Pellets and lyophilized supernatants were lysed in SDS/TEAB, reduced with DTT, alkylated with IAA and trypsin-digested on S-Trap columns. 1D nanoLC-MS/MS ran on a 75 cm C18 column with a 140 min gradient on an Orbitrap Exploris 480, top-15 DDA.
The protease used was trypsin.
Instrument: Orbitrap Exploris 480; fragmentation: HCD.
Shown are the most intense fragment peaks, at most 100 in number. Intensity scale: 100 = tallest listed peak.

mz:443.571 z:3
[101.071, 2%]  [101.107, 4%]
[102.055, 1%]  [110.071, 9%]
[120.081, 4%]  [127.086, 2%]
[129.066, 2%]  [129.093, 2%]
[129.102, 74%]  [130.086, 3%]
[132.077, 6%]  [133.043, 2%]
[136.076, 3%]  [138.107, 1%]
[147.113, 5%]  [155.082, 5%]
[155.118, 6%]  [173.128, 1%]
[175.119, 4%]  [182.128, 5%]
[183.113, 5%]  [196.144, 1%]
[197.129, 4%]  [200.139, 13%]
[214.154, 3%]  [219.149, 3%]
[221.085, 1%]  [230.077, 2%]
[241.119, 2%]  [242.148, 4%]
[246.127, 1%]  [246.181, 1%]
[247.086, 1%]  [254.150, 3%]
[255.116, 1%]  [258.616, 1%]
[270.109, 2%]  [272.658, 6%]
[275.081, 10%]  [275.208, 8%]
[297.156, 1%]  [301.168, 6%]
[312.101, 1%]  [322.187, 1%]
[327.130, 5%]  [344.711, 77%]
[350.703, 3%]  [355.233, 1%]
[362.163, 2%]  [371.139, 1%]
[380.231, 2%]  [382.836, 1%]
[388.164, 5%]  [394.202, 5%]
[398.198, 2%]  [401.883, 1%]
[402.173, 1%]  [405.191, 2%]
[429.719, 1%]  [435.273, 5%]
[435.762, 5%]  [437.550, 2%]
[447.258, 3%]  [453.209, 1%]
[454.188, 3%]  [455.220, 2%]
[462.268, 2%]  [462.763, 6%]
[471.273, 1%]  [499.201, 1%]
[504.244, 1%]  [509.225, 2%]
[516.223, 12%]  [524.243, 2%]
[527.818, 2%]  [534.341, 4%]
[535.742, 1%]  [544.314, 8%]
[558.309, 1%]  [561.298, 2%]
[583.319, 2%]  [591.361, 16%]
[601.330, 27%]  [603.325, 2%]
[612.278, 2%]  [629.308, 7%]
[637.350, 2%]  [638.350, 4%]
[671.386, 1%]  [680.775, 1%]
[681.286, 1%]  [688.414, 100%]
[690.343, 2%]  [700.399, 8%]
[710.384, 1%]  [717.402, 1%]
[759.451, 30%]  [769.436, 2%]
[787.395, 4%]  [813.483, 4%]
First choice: NC[+57.0215]LQIVGPGDKK (confident, 99%)
Modified residues: carbamidomethylation on C2
Monoisotopic mass: 1327.6918 Da
Cleavages seen: 9 of 11
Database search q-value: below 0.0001
Order taken from the database: N1-C2, G9-D10
What each peak is:
y(1)	147.113
y(2)	275.208
y(2)++	138.107
y(4)	447.258
y(5)	544.314
y(5)++	272.658
y(6)	601.330
y(6)++	301.168
y(7)	700.399
y(7)++	350.703
y(8)	813.483
y(9)++	471.273
y(10)++	527.818
b(2)	275.081
b(3)	388.164
b(4)	516.223
b(5)	629.308
y(1)-H2O	129.102
y(1)-NH3	130.086
y(6)-H2O	583.319
y(9)-H2O++	462.268
y(9)-NH3++	462.763
b(3)-NH3	371.139
b(4)-NH3	499.201
b(5)-NH3	612.278
a(2)	247.086
int(VGP)	254.150
int(PGD)	270.109
int(GPGD)	327.130
int(LQI)	355.233
imm(Q)	101.071
imm(K)	101.107
imm(C(cam))	133.043
Looks chimeric with: KAPGVIFR (2+), giving y(1) 175.119, b(2) 200.139, y(2) 322.187, y(3) 435.273, y(4) 534.341, y(5) 591.361, y(6) 688.414, y(7) 759.451